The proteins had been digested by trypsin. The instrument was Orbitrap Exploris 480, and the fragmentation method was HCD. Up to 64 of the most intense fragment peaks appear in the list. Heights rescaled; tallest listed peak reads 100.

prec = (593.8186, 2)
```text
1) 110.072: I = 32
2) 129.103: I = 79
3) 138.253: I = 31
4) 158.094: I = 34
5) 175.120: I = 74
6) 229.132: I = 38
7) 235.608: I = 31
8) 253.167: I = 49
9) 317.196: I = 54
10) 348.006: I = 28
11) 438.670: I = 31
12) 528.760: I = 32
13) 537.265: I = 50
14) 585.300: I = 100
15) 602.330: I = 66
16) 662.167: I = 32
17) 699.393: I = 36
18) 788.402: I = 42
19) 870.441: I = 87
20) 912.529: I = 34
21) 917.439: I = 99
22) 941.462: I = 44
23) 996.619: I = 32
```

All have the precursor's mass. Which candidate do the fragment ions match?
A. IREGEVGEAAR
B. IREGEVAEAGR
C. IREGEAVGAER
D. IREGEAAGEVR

A, peptide IREGEVGEAAR. The counts of b and y ions that match are 9 for A, 6 for B, 6 for C and 6 for D.

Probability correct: 0.99
Peaks accounted for: b5 = 585.30, y9 = 917.44, b8 = 870.44, y1 = 175.12, y6 = 602.33, y3 = 317.20, y10++ = 537.27, b2-NH3 = 253.17, b9 = 941.46, y8 = 788.40, y2-NH3 = 229.13, y1-NH3 = 158.09, y10-NH3++ = 528.76